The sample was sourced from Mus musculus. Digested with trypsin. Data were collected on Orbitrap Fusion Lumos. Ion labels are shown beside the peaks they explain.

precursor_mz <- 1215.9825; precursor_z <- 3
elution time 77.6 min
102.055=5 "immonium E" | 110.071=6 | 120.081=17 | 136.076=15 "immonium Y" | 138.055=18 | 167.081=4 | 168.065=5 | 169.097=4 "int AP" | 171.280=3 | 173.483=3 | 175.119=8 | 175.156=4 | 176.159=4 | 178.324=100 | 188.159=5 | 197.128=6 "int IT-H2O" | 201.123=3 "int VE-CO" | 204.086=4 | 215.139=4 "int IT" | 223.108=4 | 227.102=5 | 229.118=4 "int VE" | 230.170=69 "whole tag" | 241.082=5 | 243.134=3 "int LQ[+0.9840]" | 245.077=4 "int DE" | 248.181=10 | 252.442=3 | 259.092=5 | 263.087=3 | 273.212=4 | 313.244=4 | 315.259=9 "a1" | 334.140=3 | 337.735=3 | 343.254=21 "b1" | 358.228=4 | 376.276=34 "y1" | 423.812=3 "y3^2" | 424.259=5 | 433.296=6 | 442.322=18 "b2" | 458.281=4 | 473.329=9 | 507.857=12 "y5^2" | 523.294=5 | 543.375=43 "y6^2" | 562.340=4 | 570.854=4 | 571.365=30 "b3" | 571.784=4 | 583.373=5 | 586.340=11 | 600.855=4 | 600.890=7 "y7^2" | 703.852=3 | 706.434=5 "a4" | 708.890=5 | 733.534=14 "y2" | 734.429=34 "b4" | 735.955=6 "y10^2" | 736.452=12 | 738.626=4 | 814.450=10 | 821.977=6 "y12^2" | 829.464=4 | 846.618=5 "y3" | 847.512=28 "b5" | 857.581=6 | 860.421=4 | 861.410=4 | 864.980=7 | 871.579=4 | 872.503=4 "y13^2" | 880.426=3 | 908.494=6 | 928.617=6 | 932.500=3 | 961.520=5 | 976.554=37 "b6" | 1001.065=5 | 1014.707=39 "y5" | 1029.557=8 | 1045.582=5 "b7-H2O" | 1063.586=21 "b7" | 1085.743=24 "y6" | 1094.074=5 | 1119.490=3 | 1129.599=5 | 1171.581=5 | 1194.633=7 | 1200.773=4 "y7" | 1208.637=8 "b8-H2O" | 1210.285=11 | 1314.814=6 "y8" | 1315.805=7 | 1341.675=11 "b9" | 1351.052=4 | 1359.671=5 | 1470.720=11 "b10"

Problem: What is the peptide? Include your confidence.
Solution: [+229.1629]-IVEYLQ[+0.9840]SYDEITAM[+15.9949]TGDGVNDAPALK[+229.1629]K[+229.1629] (99%)

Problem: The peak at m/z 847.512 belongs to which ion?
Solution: Peak at m/z 847.512, assigned b5: the first 5 residues (IVEYL), charge 1+.

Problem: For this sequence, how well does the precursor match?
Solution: Compared with the calculated m/z (1215.9774), the error amounts to +4.2 ppm.